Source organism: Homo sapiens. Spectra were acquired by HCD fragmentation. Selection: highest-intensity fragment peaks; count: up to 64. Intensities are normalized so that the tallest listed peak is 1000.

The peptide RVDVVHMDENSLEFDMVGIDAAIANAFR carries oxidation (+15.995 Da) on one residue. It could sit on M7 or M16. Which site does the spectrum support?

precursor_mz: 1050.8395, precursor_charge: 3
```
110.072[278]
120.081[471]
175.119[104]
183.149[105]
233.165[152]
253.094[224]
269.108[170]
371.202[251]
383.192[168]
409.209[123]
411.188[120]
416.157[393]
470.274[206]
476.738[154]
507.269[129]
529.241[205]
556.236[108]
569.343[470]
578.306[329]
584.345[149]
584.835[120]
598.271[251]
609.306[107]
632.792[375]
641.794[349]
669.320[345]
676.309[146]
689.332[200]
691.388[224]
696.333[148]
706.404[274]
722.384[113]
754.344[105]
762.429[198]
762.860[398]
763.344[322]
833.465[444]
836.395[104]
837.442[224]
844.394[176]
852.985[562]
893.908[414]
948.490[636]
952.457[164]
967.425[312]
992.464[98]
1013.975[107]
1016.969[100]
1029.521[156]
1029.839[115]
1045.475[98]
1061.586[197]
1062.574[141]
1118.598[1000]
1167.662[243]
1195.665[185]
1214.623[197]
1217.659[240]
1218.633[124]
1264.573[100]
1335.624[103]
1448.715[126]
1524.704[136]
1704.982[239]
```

A modification at M16 accounts for b(11)++ at 641.794, b(13)++ at 762.860 and b(15)++ at 893.908, whereas one at M7 does not. The modification is located at M16, i.e. RVDVVHMDENSLEFDM(+15.99)VGIDAAIANAFR.

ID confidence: high
Annotated peaks: 1118.598: y(11)+; 948.490: y(9)+; 120.081: b(2)-NH3++; 569.343: b(5)+; 833.465: y(8)+; 893.908: b(15)++; 762.860: b(13)++; 632.792: b(11)-H2O++; 641.794: b(11)++; 578.306: y(5)+; 967.425: b(16)++; 110.072: imm H; 706.404: b(6)+; 371.202: b(3)+; 598.271: b(10)++; 1217.659: y(12)+; 837.442: b(7)+; 691.388: y(6)+; 470.274: b(4)+; 689.332: b(12)-H2O++; 762.429: y(7)+; 1061.586: y(10)+; 269.108: HM internal; 952.457: b(8)+; 476.738: b(8)++; 1524.704: b(13)+; 507.269: y(4)+; 754.344: b(13)-NH3++; 175.119: y(1)+; 836.395: b(14)++; 1264.573: b(11)-H2O+; 1016.969: b(17)++; 1045.475: b(18)++